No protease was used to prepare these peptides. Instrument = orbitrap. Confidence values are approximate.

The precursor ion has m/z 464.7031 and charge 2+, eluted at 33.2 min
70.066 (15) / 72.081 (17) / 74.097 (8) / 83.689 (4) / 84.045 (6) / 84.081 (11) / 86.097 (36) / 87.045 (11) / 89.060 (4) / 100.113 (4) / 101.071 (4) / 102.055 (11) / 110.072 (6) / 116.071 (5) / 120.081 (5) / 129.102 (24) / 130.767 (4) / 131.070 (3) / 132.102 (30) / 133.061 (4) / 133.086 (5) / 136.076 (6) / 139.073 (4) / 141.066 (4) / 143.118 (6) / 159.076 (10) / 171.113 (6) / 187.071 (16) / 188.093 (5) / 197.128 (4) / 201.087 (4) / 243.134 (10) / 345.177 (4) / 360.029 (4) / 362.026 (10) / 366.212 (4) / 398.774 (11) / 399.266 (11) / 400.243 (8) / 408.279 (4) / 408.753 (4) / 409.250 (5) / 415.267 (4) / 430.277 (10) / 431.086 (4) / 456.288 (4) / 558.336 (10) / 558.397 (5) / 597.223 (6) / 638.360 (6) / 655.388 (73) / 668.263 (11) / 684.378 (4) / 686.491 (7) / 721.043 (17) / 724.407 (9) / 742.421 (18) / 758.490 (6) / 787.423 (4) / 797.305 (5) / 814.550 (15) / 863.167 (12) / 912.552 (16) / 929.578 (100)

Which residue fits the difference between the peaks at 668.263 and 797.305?
Peak-to-peak difference 129.042; matches glutamate (E), residue mass 129.043.

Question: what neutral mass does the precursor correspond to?
Applying (m/z − 1.00728) × 2 yields 927.392 Da.

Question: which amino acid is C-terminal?
Leucine or isoleucine, symbol L/I.

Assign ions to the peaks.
{"132.102": "y1", "187.071": "b2", "597.223": "b6", "668.263": "b7", "797.305": "b8", "243.134": "y2-H2O", "159.076": "a2", "84.045": "Imm-E-H2O", "86.097": "Imm-L/I", "102.055": "Imm-E", "110.072": "Imm-H"}

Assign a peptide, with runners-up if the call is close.
GEHSDAAEL
Match probability: 0.90
Runners-up: none

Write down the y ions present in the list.
y1.

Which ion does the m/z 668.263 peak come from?
m/z 668.263 represents b7, namely the first 7 residues (GEHSDAA), charge 1+.

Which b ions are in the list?
b2, b6, b7 and b8.

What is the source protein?
Protein Hook homolog 3 (HOOK3, Q86VS8), residues 107 to 115.